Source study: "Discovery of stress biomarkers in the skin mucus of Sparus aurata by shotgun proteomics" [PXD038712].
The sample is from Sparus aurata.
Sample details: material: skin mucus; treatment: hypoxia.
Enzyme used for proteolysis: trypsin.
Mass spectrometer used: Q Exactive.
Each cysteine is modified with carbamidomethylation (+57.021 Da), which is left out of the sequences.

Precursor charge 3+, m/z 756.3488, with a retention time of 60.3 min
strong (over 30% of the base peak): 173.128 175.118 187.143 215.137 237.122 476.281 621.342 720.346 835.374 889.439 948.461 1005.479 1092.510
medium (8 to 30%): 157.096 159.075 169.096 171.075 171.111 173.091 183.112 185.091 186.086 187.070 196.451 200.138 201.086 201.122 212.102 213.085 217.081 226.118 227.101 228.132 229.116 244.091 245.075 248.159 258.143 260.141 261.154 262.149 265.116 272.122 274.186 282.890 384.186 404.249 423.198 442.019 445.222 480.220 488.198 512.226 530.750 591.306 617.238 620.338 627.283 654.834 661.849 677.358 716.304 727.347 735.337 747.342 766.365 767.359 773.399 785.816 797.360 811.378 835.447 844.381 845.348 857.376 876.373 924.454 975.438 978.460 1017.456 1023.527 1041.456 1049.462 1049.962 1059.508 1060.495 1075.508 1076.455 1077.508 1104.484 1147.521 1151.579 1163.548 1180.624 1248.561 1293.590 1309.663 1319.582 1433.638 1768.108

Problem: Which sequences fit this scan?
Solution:
  MKPSSSEEVEASGLDEDTLSR [0.99]

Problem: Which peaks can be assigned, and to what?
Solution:
ion	m/z
y1	175.118
y2	262.149
y4	476.281
y5	591.306
y6	720.346
y7	835.374
y8	948.461
y9	1005.479
y10	1092.510
y11	1163.548
b2	260.141
b8	876.373
b9	975.438
b10	1104.484
b13	1319.582
internal SGL	258.143
internal PSS	272.122
internal PSSSE	488.198
internal PSSSEE	617.238